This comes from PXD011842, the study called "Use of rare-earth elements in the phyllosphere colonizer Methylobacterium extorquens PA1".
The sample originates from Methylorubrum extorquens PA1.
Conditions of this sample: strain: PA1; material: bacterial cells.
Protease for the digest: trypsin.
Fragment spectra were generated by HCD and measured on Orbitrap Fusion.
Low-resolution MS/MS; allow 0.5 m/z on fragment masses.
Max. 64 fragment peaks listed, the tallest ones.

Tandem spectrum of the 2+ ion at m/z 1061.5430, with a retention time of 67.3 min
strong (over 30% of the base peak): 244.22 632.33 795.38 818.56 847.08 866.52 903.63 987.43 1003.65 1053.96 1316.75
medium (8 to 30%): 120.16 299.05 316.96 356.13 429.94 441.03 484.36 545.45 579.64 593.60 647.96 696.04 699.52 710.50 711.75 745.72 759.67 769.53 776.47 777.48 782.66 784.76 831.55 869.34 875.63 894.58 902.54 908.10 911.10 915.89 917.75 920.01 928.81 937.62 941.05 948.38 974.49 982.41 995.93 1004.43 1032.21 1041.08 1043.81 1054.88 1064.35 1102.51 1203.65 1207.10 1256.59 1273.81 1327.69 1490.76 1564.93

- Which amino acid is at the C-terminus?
  Arginine, symbol R.

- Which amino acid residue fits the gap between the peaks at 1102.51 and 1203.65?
  The residue mass of threonine (T) is 101.05, which matches the gap of 101.14.

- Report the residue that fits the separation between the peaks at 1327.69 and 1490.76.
  The gap comes to 163.07. The residue that fits is tyrosine (Y), residue mass 163.06.

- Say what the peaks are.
  632.33,y5
795.38,y6
866.52,y7
1003.65,y8
1102.51,y9
1203.65,y10
1316.75,y11
1564.93,y13
818.56,y14(2+)
847.08,y15(2+)
903.63,y16(2+)
1256.59,b13
1327.69,b14
1490.76,b15
894.58,y16-18(2+)
299.05,b4-18
120.16,imm F

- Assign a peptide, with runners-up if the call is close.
  SASALGATFLTVHAYPQTMR
Est. probability: 0.99

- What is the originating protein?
  Orotidine 5'-phosphate decarboxylase (pyrF, A9W2W3), residues 81 to 100.